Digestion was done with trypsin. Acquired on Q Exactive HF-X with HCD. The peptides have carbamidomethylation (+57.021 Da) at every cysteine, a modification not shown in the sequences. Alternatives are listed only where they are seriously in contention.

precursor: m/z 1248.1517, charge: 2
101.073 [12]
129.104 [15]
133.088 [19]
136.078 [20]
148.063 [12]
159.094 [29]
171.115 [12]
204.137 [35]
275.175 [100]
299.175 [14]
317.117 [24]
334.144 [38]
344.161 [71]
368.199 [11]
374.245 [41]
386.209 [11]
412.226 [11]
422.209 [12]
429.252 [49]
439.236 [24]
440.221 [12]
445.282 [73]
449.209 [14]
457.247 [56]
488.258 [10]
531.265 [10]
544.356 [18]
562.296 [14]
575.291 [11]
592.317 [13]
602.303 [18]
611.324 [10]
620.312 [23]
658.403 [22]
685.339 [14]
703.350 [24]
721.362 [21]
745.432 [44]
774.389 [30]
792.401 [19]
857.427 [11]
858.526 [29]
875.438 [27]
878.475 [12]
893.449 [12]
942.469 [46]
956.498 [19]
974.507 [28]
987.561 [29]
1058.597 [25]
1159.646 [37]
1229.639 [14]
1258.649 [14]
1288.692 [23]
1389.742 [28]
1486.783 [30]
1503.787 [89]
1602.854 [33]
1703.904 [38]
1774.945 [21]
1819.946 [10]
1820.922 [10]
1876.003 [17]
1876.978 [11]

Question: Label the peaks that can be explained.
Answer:
- 204.137: y2+ +GK
- 275.175: y3+ +A
- 374.245: y4+ +V
- 445.282: y5+ +A
- 544.356: y6+ +V
- 658.403: y7+ +N
- 745.432: y8+ +S
- 987.561: y10+ +EL
- 1058.597: y11+ +A
- 1159.646: y12+ +T
- 1288.692: y13+ +E
- 1389.742: y14+ +T
- 1503.787: y15+ +N
- 1602.854: y16+ +V
- 1703.904: y17+ +T
- 1774.945: y18+ +A
- 1876.003: y19+ +T
- 344.161: b4+
- 457.247: b5+ +I
- 620.312: b6+ +Y
- 721.362: b7+ +T
- 792.401: b8+ +A
- 893.449: b9+ +T
- 129.104: y1-H2O+
- 439.236: b5-H2O+
- 440.221: b5-NH3+
- 602.303: b6-H2O+
- 703.350: b7-H2O+
- 774.389: b8-H2O+
- 875.438: b9-H2O+
- 974.507: b10-H2O+
- 429.252: a5+
- 592.317: a6+
- 171.115: internal GI
- 299.175: internal QGI
- 386.209: internal SQGI
- 101.073: imm(Q)
- 136.078: imm(Y)

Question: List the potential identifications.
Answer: ASQGIYTATVNTETAELSNVAVAGK 99%

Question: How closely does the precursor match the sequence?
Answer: Against the calculated m/z of 1248.1348, the error is +13.5 ppm.

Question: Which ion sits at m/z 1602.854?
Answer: The signal at m/z 1602.854 is annotated y16+: the last 16 residues (VNTETAELSNVAVAGK), charge 1+.

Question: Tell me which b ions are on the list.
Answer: b4, b5, b6, b7, b8 and b9.